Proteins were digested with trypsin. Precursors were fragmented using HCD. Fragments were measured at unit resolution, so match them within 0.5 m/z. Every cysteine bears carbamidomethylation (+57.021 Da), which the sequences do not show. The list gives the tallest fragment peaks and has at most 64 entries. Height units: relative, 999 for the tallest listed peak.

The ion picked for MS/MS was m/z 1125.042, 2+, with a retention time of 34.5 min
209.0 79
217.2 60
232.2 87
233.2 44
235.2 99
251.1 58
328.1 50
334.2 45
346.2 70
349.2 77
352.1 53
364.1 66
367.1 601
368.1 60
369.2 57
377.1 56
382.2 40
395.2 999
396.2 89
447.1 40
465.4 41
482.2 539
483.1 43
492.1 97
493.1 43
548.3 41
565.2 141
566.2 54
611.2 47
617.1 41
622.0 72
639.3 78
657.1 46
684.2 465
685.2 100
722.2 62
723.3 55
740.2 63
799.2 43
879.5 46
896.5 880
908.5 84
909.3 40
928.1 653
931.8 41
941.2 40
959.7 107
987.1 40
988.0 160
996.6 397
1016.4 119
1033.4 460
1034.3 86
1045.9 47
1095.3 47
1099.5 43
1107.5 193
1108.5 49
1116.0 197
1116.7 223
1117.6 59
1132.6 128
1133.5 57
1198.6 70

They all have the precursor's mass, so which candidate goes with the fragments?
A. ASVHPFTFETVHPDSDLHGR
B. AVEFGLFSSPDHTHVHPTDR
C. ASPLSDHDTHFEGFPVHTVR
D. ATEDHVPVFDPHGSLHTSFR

The answer is ASVHPFTFETVHPDSDLHGR, option A.

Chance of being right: 0.99
Fragment matches:
y2+: 232.2
y3-NH3+: 352.1
a4+: 367.1
b4-H2O+: 377.1
b4+: 395.2
b4+ iso1: 396.2
y4+: 482.2
y4+ iso1: 483.1
b5+: 492.1
b5+ iso1: 493.1
a6+: 611.2
b6+: 639.3
y6+: 684.2
y6+ iso1: 685.2
b7-H2O+: 722.2
b7+: 740.2
y7+: 799.2
y8+: 896.5
y16++: 928.1
y17++: 996.6
b9+: 1016.4
y9+: 1033.4
y9+ iso1: 1034.3
b10-H2O+: 1099.5
p-H2O++: 1116.0
y10+: 1132.6
y10+ iso1: 1133.5
b11-H2O+: 1198.6